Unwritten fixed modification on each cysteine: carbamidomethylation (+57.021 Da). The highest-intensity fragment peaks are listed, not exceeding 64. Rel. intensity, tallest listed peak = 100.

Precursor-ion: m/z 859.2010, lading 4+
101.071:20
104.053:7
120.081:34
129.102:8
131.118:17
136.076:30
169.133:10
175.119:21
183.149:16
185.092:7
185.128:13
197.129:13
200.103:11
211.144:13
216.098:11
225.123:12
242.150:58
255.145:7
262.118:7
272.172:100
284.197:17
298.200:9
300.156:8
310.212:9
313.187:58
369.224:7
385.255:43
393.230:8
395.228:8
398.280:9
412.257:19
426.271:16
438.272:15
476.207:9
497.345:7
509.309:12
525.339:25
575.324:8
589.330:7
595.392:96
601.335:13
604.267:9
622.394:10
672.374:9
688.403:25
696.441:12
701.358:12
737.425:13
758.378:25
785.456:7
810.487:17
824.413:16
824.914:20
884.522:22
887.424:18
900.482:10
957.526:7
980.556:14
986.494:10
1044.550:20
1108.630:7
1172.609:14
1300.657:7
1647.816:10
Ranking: {"LQALVYPVLQALDFNTPSYQQSM[Oxidation]NTPILPR": "99%"}
Formula: C156H245N39O46S
Intensity explained: 82%
Bond coverage: 18 of 29
Observed mass: 3432.775 Da
Stretches of unproven order: L1-Q2, L9-T16, P17-Y19, P26-I27
Interpreted peaks:
m/z 272.172: y2
m/z 595.392: y5
m/z 313.187: b3
m/z 242.150: b2
m/z 385.255: y3
m/z 120.081: imm F
m/z 136.076: imm Y
m/z 525.339: b5
m/z 688.403: b6
m/z 884.522: b8
m/z 175.119: y1
m/z 824.914: y14^2+ isotope
m/z 1044.550: y9
m/z 101.071: imm Q
m/z 412.257: int QALV
m/z 284.197: int ALV
m/z 810.487: y7
m/z 824.413: y14^2+
m/z 426.271: b4
m/z 183.149: int PI-CO
m/z 438.272: int PVLQ
m/z 1172.609: y10
m/z 980.556: y9-CH4SO
m/z 197.129: int PV
m/z 185.128: int AL
m/z 211.144: int PI
m/z 696.441: y6
m/z 225.123: b2-NH3
m/z 509.309: int PVLQA
m/z 200.103: int QA
m/z 216.098: int NT
m/z 169.133: int PV-CO
m/z 1647.816: y14
m/z 622.394: int PVLQAL
m/z 310.212: int PVL
m/z 298.200: y5^2+
m/z 300.156: int ALD
m/z 957.526: y8
m/z 1300.657: y11
m/z 262.118: int FN
m/z 185.092: int PS
m/z 104.053: imm M
m/z 497.345: a5
m/z 1108.630: b10-NH3
m/z 785.456: b7
m/z 255.145: y2-NH3

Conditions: Biological source: Mus musculus. Sample details: genotype: wild type; material: kidney; extract: integral membrane fraction (carbonate-extracted); time: adult. The protease here was trypsin.